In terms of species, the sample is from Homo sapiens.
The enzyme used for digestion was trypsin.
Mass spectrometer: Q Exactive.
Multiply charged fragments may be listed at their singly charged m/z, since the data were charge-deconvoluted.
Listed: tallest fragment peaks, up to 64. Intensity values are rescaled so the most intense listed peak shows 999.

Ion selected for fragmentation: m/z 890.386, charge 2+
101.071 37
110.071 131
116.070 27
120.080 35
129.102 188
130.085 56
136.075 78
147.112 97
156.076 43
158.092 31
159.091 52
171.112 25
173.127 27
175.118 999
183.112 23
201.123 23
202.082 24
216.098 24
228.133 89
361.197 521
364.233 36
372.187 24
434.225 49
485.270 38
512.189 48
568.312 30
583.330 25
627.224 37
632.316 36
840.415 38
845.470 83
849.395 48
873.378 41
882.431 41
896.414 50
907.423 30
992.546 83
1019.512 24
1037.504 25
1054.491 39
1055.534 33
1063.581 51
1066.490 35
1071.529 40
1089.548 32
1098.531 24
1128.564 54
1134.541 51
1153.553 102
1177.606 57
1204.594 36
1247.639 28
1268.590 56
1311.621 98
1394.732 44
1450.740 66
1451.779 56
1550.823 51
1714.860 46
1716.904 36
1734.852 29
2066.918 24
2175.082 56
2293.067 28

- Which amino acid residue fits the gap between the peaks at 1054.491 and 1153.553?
  The spacing comes out at 99.062. That corresponds to valine (V), residue mass 99.068.

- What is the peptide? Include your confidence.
  KGADIM(+15.99)YTGTVDC(+47.98)WR, 90%

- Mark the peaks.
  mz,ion
136.08,imm. Y
158.09,y1-NH3
159.09,imm. W
173.13,internal TV-CO
175.12,y1
183.11,internal TV-H2O
201.12,internal TV
361.20,y2
372.19,b4
485.27,b5
512.19,y3
627.22,y4
632.32,b6
896.41,b8
1054.49,b10
1089.55,b11-CH4SO
1153.55,b11
1268.59,b12

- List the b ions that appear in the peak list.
  b4, b5, b6, b8, b10, b11 and b12.